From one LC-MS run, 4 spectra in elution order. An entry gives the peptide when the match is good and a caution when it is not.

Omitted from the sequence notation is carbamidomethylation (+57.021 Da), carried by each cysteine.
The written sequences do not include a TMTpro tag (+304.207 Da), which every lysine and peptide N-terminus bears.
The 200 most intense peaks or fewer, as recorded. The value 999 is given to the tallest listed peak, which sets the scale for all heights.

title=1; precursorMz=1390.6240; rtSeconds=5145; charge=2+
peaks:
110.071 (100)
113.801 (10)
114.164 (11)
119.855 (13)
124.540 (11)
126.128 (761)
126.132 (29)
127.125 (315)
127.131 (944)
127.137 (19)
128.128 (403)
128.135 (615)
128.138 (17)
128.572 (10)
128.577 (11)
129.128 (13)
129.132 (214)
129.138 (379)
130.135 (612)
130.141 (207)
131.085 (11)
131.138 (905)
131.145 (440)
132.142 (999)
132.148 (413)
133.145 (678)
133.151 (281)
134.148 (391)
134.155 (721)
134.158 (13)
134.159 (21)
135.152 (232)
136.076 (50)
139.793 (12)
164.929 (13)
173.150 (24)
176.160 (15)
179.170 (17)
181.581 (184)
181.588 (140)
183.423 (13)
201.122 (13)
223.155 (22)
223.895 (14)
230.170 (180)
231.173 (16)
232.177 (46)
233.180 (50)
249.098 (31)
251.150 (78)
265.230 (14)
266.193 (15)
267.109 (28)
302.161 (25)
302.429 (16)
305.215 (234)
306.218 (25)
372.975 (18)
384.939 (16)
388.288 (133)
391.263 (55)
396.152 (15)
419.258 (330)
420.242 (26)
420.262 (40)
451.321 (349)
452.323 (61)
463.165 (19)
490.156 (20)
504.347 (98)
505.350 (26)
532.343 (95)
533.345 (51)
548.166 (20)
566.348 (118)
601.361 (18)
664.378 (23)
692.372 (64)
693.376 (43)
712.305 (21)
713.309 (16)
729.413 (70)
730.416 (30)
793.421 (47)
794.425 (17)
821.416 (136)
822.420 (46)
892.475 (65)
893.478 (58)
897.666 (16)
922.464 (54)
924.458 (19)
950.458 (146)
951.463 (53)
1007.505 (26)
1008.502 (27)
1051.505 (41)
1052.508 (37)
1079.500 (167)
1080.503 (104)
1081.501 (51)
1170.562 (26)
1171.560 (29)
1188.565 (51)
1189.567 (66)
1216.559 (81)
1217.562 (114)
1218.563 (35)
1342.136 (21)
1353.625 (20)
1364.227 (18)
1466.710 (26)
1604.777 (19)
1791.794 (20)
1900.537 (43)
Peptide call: NICEEEHLS(ph)NYDYYDK
ID confidence: 99%
Chemical formula: C106[13C]14H177N24[15N]4O43PS
Fragment annotation:
- reporter ion, 132.142
- reporter ion, 127.131
- reporter ion, 131.138
- reporter ion, 126.128
- reporter ion, 134.155
- reporter ion, 133.145
- reporter ion, 128.135
- reporter ion, 130.135
- reporter ion, 131.145
- reporter ion, 132.148
- reporter ion, 128.128
- reporter ion, 134.148
- reporter ion, 129.138
- y1, 451.321
- b1, 419.258
- reporter ion, 127.125
- reporter ion, 133.151
- whole tag, 305.215
- reporter ion, 135.152
- reporter ion, 129.132
- reporter ion, 130.141
- b6, 1079.500
- b5, 950.458
- b4, 821.416
- y2, 566.348
- b7+i, 1217.562
- b6+i, 1080.503
- imm(H), 110.071
- a2, 504.347
- b2, 532.343
- b7, 1216.559
- int HL, 251.150
- y3, 729.413
- a7+i, 1189.567
- y4, 892.475
- b3, 692.372
- y1+i, 452.323
- y4+i, 893.478
- a1, 391.263
- a5, 922.464
- b5+i, 951.463
- a7, 1188.565
- b2+i, 533.345
- b6+2i, 1081.501
- imm(Y), 136.076
- a4, 793.421
- b4+i, 822.420
- b3+i, 693.376
- a6, 1051.505
- b1+i, 420.262
- a6+i, 1052.508
- b7+2i, 1218.563
- int EH-H2O, 249.098
- y3+i, 730.416
- y6+i, 1171.560
- reporter ion, 126.132
- int EH, 267.109
- y5+i, 1008.502
- y5, 1007.505
- y6, 1170.562
- a2+i, 505.350
- y9-H3PO4, 1466.710
- whole tag+i, 306.218
- a3, 664.378
- int HL-CO, 223.155
- reporter ion, 134.159
- int CEEE, 548.166
- y8-H3PO4, 1353.625
- reporter ion, 127.137
- a4+i, 794.425
- reporter ion, 128.138
- int EEH, 396.152
- reporter ion, 129.128
- reporter ion, 134.158

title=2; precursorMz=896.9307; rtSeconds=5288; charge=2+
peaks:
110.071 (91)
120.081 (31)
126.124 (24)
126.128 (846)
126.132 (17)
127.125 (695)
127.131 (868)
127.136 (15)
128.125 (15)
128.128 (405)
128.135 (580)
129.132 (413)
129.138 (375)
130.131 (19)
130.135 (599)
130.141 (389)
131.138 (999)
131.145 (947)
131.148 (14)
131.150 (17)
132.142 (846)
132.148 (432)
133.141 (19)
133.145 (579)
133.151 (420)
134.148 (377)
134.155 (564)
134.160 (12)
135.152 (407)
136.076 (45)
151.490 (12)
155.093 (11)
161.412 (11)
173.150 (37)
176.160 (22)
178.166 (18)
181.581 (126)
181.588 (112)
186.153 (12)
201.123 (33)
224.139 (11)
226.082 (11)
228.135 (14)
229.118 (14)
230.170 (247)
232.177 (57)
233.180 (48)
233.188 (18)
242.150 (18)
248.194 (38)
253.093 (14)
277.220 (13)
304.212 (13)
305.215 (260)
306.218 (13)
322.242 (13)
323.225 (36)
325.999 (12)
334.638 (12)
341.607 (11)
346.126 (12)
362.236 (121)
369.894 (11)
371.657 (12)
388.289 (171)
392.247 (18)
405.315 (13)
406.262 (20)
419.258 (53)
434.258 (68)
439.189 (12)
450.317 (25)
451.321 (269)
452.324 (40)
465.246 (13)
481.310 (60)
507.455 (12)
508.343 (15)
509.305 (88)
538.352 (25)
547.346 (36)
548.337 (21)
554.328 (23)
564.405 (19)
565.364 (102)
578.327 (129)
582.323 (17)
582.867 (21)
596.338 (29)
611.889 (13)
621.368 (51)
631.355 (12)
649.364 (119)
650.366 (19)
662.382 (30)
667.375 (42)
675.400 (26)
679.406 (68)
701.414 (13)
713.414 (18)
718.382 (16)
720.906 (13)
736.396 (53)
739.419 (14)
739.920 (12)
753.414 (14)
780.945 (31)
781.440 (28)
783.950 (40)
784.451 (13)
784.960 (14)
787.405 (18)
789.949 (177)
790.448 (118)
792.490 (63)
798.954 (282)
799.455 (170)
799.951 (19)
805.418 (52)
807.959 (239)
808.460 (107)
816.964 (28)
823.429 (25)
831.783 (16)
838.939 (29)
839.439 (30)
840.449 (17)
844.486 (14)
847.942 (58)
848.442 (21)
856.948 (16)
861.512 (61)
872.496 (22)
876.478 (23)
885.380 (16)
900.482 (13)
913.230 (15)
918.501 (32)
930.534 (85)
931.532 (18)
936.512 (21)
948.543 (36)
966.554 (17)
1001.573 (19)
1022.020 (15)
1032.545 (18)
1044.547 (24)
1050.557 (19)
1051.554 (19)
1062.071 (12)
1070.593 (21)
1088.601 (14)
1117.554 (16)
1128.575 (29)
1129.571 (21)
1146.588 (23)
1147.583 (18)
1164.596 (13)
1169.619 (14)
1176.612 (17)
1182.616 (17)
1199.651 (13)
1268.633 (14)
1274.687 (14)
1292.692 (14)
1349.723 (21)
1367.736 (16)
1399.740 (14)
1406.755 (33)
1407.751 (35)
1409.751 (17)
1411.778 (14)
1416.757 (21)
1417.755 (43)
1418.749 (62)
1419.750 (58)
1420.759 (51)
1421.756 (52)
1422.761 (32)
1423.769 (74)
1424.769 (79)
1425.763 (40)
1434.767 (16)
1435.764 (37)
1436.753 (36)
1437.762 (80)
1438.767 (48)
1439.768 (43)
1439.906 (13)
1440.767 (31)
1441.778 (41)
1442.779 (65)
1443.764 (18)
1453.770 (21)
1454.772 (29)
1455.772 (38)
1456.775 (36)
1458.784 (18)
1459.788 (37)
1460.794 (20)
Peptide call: GFS(ph)ASS(ph)LNNK
ID confidence: 50%
Alternatives: GFSAS(ph)S(ph)LNNK, 45%
Localization is not certain.
Fragment annotation for the leading candidate:
- reporter ion, 131.138
- reporter ion, 131.145
- reporter ion, 127.131
- reporter ion, 126.128
- reporter ion, 132.142
- reporter ion, 127.125
- reporter ion, 130.135
- reporter ion, 128.135
- reporter ion, 133.145
- reporter ion, 134.155
- reporter ion, 132.148
- reporter ion, 133.151
- reporter ion, 129.132
- reporter ion, 135.152
- reporter ion, 128.128
- reporter ion, 130.141
- reporter ion, 134.148
- reporter ion, 129.138
- y1, 451.321
- whole tag, 305.215
- b3-H3PO4, 578.327
- b1, 362.236
- b4-H3PO4, 649.364
- y2, 565.364
- b2, 509.305
- y3, 679.406
- y4, 792.490
- y5-H3PO4, 861.512
- a2, 481.310
- parent-H3PO4²⁺, 847.942
- b5-H3PO4, 736.396
- y1+i, 452.324
- y6-H3PO4, 948.543
- imm(F), 120.081
- y3-NH3, 662.382
- reporter ion, 126.124
- y2-NH3, 548.337
- parent-H3PO4²⁺+i, 848.442
- b4-H3PO4+i, 650.366
- reporter ion, 130.131
- reporter ion, 133.141
- reporter ion, 126.132
- reporter ion, 131.150
- y7, 1117.554
- reporter ion, 128.125
- reporter ion, 127.136
- reporter ion, 131.148
- whole tag+i, 306.218
- reporter ion, 134.160

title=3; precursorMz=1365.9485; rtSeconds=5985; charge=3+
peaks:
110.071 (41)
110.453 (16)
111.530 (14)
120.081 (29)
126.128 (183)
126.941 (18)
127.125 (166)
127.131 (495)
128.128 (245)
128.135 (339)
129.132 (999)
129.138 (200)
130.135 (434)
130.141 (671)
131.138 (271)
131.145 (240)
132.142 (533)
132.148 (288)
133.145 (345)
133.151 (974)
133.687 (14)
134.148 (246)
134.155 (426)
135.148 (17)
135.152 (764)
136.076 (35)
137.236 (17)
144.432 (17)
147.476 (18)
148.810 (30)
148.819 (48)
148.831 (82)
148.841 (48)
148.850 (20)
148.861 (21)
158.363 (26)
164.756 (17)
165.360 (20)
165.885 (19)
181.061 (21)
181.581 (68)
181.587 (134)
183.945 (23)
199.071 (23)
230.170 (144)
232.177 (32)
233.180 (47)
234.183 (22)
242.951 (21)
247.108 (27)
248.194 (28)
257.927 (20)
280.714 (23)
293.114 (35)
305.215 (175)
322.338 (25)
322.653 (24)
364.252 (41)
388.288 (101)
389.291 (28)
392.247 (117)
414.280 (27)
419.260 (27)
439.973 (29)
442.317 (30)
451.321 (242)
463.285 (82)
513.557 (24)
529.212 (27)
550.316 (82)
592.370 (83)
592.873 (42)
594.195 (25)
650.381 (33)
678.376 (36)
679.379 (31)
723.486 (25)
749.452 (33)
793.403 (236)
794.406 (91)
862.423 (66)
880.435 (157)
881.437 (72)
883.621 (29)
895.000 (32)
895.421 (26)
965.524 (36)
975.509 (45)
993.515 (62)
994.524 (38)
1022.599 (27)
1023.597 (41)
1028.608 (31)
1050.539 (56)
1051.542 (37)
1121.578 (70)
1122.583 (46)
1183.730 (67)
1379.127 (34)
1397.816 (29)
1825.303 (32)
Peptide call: SASQDSLGAGFS(ph)DS(ph)DSDSEYEVVDGENKK
ID confidence: 20%
Alternatives: SASQDSLGAGFS(ph)DSDS(ph)DSEYEVVDGENKK, 20%; SASQDSLGAGFSDS(ph)DS(ph)DSEYEVVDGENKK, 15%; SASQDSLGAGFS(ph)DSDSDS(ph)EYEVVDGENKK, 15%
Localization is not certain.
Fragment annotation for the leading candidate:
- reporter ion, 129.132
- reporter ion, 133.151
- reporter ion, 135.152
- reporter ion, 130.141
- reporter ion, 132.142
- reporter ion, 127.131
- reporter ion, 130.135
- reporter ion, 134.155
- reporter ion, 133.145
- reporter ion, 128.135
- reporter ion, 132.148
- reporter ion, 131.138
- reporter ion, 134.148
- reporter ion, 128.128
- y1, 451.321
- reporter ion, 131.145
- b5, 793.403
- reporter ion, 129.138
- reporter ion, 126.128
- whole tag, 305.215
- reporter ion, 127.125
- b6, 880.435
- b1, 392.247
- b5+i, 794.406
- y5²⁺, 592.370
- b2, 463.285
- b3, 550.316
- b6+i, 881.437
- b9, 1121.578
- y5, 1183.730
- b6-H2O, 862.423
- b7, 993.515
- b8, 1050.539
- b9+i, 1122.583
- b7-H2O, 975.509
- y5²⁺+i, 592.873
- a1, 364.252
- b7+i, 994.524
- b8+i, 1051.542
- a7, 965.524
- b4, 678.376
- imm(Y), 136.076
- int EY, 293.114
- a4, 650.381
- y10²⁺, 895.000
- b4+i, 679.379
- y2²⁺, 442.317
- imm(F), 120.081
- y7, 1397.816
- y2, 883.621
- reporter ion, 135.148

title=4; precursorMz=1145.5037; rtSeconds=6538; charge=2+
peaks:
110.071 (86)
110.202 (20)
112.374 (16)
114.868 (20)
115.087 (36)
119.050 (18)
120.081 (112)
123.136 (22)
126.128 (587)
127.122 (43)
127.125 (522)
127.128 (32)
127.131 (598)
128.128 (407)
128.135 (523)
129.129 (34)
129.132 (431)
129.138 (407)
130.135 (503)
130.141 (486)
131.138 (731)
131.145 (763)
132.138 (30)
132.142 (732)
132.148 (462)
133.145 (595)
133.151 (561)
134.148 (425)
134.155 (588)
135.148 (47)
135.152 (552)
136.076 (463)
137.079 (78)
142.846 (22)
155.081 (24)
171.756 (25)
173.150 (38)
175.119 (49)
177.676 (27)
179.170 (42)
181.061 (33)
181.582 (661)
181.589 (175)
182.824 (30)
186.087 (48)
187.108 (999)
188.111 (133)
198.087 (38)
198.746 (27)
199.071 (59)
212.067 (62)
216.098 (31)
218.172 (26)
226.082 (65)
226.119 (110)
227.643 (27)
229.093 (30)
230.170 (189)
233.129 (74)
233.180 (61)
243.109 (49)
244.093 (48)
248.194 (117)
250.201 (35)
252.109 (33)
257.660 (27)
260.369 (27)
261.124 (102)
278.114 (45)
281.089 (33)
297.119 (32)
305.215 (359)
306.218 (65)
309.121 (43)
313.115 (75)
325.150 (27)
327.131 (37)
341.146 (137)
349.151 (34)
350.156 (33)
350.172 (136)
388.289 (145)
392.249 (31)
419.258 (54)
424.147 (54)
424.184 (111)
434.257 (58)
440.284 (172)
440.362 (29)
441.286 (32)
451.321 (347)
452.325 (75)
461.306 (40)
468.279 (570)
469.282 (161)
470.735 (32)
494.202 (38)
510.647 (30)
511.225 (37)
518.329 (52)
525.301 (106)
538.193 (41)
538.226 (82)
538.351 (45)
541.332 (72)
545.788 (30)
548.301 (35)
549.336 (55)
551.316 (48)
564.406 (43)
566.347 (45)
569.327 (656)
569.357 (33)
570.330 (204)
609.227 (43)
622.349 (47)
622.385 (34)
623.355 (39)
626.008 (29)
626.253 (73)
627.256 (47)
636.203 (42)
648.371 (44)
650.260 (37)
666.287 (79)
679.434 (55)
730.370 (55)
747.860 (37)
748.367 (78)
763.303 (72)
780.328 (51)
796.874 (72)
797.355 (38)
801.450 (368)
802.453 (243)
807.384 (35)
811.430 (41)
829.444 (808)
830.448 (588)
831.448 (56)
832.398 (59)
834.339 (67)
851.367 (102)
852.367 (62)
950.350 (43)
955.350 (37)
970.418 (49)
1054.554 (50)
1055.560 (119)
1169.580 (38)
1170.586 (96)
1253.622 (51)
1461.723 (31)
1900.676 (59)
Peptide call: YTPYPQDT(ph)NQNAYYPA
ID confidence: 90%
Chemical formula: C95[13C]7H142N21[15N]2O35P
Fragment annotation:
- y2, 187.108
- b4, 829.444
- reporter ion, 131.145
- reporter ion, 132.142
- reporter ion, 131.138
- b2, 569.327
- reporter ion, 127.131
- reporter ion, 133.145
- reporter ion, 134.155
- b4+i, 830.448
- reporter ion, 126.128
- b1, 468.279
- reporter ion, 133.151
- reporter ion, 135.152
- reporter ion, 128.135
- reporter ion, 127.125
- reporter ion, 130.135
- reporter ion, 130.141
- imm(Y), 136.076
- reporter ion, 132.148
- reporter ion, 129.132
- reporter ion, 134.148
- reporter ion, 129.138
- reporter ion, 128.128
- a4, 801.450
- whole tag, 305.215
- a4+i, 802.453
- b2+i, 570.330
- a1, 440.284
- b1+i, 469.282
- int PQD, 341.146
- y3, 350.172
- y2+i, 188.111
- int YYP, 424.184
- imm(Y)+i, 137.079
- a2, 541.332
- whole tag+i, 306.218
- b4+2i, 831.448
- b6, 1054.554
- b2-H2O, 551.316
- reporter ion, 135.148
- b3-H2O, 648.371
- reporter ion, 127.122
- int PQDT(ph)N, 636.203
- b4-H2O, 811.430
- b7, 1169.580
- reporter ion, 129.129
- int NAY, 349.151
- reporter ion, 127.128
- a1+i, 441.286
- reporter ion, 132.138

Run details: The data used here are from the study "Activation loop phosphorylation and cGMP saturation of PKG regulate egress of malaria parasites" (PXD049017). Taxon: Plasmodium falciparum 3D7. Recorded for this sample: strain: 3D7; material: schizonts; treatment: compound 2 for 2 h then washout for 15 min; extract: phosphopeptides (SMOAC TiO2 and Fe-NTA), high pH reversed-phase fraction; tmt mix: PKG-GFP control, pkg T695A and pkg T695E lines (rapamycin treated), 3 biological x 2 technical replicates; fraction: 4. The digestion used trypsin. Which instrument and fragmentation? Orbitrap Eclipse and HCD.